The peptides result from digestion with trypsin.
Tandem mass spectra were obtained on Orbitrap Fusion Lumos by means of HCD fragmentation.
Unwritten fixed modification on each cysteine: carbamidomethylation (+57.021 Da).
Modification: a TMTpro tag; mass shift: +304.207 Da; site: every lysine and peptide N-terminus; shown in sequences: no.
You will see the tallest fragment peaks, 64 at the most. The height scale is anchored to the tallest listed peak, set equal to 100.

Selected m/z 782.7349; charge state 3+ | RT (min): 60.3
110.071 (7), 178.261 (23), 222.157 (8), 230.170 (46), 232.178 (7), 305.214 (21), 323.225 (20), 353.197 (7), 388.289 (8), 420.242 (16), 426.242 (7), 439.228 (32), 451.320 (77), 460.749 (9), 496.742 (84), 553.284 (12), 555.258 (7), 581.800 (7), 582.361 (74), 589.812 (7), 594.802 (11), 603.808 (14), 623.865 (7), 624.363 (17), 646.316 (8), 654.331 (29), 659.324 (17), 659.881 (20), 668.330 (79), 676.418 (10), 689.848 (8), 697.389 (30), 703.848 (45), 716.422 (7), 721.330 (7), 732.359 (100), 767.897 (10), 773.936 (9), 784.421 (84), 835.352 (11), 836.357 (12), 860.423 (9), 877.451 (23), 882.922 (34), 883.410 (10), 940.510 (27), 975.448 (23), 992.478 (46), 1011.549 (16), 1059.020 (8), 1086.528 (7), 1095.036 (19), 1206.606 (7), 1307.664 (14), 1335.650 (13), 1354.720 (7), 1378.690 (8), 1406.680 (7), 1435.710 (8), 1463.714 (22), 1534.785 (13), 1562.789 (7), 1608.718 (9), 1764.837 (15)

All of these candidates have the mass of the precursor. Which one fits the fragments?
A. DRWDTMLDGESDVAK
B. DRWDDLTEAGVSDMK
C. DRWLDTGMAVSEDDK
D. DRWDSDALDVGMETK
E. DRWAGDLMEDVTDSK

Best fit: B
Matched ions (b and y): 4 for A, 24 for B, 2 for C, 4 for D and 4 for E.

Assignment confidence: confident
Ion assignments: b_10++ (732.359), y_4 (784.421), b_5++ (496.742), b_8++ (668.330), y_1 (451.320), y_2 (582.361), b_5 (992.478), b_9++ (703.848), b_13++ (882.922), b_4++ (439.228), y_3 (697.389), y_6 (940.510), b_5-NH3 (975.448), b_4 (877.451), b_10 (1463.714), tag ion (305.214), b_8-H2O++ (659.324), b_1 (420.242), y_7 (1011.549), b_13 (1764.837), a_8 (1307.664), b_7++ (603.808), a_11 (1534.785), b_8 (1335.650), b_6++ (553.284), b_7-H2O++ (594.802), b_4-NH3 (860.423), a_9 (1378.690), a_10 (1435.710), b_11 (1562.789), y_10 (1354.720), b_7 (1206.606), b_9 (1406.680)